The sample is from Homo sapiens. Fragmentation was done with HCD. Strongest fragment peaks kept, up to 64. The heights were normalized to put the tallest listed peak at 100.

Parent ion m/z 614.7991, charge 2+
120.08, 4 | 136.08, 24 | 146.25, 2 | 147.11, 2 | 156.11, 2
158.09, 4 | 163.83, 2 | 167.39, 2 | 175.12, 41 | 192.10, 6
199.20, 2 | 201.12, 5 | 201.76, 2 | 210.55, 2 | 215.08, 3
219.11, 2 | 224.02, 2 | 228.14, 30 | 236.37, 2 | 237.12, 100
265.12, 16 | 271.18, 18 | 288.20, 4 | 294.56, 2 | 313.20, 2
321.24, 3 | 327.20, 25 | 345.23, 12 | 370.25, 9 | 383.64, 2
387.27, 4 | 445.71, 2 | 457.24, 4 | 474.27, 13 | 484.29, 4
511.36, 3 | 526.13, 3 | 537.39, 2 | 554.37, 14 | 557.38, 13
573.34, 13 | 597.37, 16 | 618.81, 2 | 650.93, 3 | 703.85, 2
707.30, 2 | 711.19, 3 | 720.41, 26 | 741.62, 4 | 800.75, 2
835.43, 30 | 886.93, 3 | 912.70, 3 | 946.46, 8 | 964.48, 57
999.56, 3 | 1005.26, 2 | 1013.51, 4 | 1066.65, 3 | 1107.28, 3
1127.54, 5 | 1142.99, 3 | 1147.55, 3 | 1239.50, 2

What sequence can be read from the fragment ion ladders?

Precursor record: m/z 614.7991 | charge 2+ | neutral mass 1227.584 Da.

Reading the y ions from the C-terminus, with water plus a proton (19.018) as the start:
y1 175.12: +156.10 = R
y2 288.20: +113.08 = L/I
y3 345.23: +57.03 = G
y4 474.27: +129.04 = E
y5 573.34: +99.07 = V
y6 720.41: +147.07 = F
y7 835.43: +115.02 = D
y8 964.48: +129.05 = E
y9 1127.54: +163.06 = Y
Intact peptide (MH+) less the final y ion: 101.05 = T

The peptide TYEDFVEGLR is the match, with a theoretical mass of 1227.577 Da. These steps cannot tell L from I.

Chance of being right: 0.99
Peak identities: y1 at 175.12, y2 at 288.20, y3 at 345.23, y4 at 474.27, y5 at 573.34, y6 at 720.41, y7 at 835.43, y8 at 964.48, y9 at 1127.54, b2 at 265.12, y1-17 at 158.09, y2-17 at 271.18, y4-17 at 457.24, y8-18 at 946.46, a2 at 237.12, imm(F) at 120.08, imm(Y) at 136.08